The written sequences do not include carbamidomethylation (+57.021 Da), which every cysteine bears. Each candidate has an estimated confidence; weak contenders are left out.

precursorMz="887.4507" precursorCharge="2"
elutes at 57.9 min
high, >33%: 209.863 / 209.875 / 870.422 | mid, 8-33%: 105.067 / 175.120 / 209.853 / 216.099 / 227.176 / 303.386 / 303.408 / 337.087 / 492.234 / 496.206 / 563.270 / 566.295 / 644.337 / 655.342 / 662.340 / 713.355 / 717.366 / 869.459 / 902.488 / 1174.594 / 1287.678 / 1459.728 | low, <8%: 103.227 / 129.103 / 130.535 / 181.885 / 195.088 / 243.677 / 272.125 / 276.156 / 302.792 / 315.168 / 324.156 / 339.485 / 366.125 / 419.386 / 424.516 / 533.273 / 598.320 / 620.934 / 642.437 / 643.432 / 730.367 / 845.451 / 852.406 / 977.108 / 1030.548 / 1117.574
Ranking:
#1 SQVGDLGSGAGKGGGGGGSIR [99%]
Molecular formula: C70H120N26O28 | Calculated monoisotopic mass: 1772.8765 Da | Mass error: +5.8 ppm | Matched intensity: 21% | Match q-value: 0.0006 | Precursor neutral mass: 1772.887 Da | Termini: one end was not made by the enzyme | Order not shown by the fragments: S1-Q2, G4-D5, G9-A10, G11-K12, G13-I20
Explained peaks: y1 at 175.12, y9 at 717.37, y11 at 902.49, y13 at 1030.55, y14 at 1117.57, y15 at 1174.59, y16 at 1287.68, y18 at 1459.73, y18^2 at 730.37, b2 at 216.10, b3 at 315.17, int. VGD at 272.13

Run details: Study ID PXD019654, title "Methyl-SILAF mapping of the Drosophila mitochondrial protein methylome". The sample was obtained from Drosophila melanogaster. Enzymatic digestion was performed using trypsin. The peptide ions were fragmented by HCD.